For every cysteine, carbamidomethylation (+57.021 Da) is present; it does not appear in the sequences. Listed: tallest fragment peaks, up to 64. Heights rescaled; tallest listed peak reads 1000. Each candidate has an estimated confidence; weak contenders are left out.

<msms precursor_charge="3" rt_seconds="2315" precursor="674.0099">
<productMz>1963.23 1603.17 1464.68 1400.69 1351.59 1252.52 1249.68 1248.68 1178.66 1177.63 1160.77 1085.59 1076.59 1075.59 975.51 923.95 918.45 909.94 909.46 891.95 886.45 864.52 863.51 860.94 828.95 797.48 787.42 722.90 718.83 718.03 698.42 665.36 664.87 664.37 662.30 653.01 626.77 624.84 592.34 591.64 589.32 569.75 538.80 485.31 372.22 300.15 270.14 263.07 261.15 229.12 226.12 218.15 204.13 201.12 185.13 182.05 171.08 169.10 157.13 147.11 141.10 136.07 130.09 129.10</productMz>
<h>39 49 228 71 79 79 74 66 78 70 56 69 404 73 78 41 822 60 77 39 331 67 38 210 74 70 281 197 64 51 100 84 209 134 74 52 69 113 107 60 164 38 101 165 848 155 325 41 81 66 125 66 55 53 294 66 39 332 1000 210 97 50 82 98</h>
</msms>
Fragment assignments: 147.11 y1; 218.15 y2; 372.22 y4; 485.31 y5; 698.42 y7; 797.48 y8; 592.34 y11++; 722.90 y13++; 787.42 y14++; 860.94 y15++; 918.45 y16++; 185.13 b2; 300.15 b3; 718.83 b12++; 129.10 y1-H2O; 130.09 y1-NH3; 201.12 y2-NH3; 886.45 y16-CH4SO++; 909.46 y16-H2O++; 909.94 y16-NH3++; 157.13 a2; 226.12 PGA internal; 229.12 LD internal; 263.07 DM[Oxidation] internal
Match: ALDM[Oxidation]ENFRTEVNVLPGAK
Assignment confidence: 0.99
Close rivals: none
Modifications: oxidation on M4; Molecular formula: C87H142N24O29S; Monoisotopic mass: 2019.0095 Da; Error: -0.8 ppm; Intensity explained: 58%; Bonds covered: 12 of 17; From protein: Inter-alpha-trypsin inhibitor heavy chain H2 (ITIH2, P19823); Protein positions: 159-176; Species: Homo sapiens; Neutral mass: 2019.008 Da; Residues the ladder does not order: A1-L2, N6-F7, R8-E10, P15-G16
Likely co-fragmented peptide: PATPDFRSVLGGK, charge 2, m/z 672.87; its peaks: 169.10 b2; 204.13 y2; 261.15 y3; 270.14 b3; 863.51 y8; 1075.59 y10

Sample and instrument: Sample source (organism): Homo sapiens. Fragmentation method: HCD.